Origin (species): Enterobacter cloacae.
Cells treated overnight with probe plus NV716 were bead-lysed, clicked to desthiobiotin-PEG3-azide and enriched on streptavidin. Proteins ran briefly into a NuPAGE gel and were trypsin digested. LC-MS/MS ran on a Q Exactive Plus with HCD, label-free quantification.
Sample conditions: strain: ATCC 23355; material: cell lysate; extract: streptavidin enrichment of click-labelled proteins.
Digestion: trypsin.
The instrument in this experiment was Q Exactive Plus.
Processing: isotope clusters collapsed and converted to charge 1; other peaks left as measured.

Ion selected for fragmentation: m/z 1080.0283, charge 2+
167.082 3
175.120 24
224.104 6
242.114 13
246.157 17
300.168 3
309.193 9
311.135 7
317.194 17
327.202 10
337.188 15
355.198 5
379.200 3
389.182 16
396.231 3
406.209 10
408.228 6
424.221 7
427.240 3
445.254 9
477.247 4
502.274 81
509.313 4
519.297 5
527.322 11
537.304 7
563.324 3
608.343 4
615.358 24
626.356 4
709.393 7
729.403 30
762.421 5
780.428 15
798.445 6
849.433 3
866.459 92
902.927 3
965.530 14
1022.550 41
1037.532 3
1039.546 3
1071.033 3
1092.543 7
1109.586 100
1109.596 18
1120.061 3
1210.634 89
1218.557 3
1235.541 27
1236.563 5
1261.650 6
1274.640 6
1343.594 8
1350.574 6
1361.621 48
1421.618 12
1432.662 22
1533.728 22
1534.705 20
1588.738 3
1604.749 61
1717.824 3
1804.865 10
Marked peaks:
175.120  y1
224.104  b3-H2O
242.114  b3
246.157  y2
300.168  y3-NH3
317.194  y3
327.202  a4
337.188  b4-H2O
355.198  b4
424.221  b5-H2O
427.240  y4-H2O
445.254  y4
502.274  y5
537.304  b6-H2O
608.343  b7-H2O
615.358  y6
626.356  b7
709.393  b8-H2O
729.403  y7
780.428  b9-H2O
798.445  b9
849.433  y8-NH3
866.459  y8
902.927  y18^2+
965.530  y9
1022.550  y10
1071.033  precursor-H2O^2+
1109.586  y11
1210.634  y12
1361.621  y13
1432.662  y14
1533.728  y15
1604.749  y16
1717.824  y17
1804.865  y18
Peptide matches:
#1 GPSISIATAC[+47.9847]TSGVHNIGQAAR | 90%
Modified residues: trioxidation on C10; Molecular formula: C87H147N29O33S; Bonds covered: 19 of 21; Order not shown by the fragments: G1-S3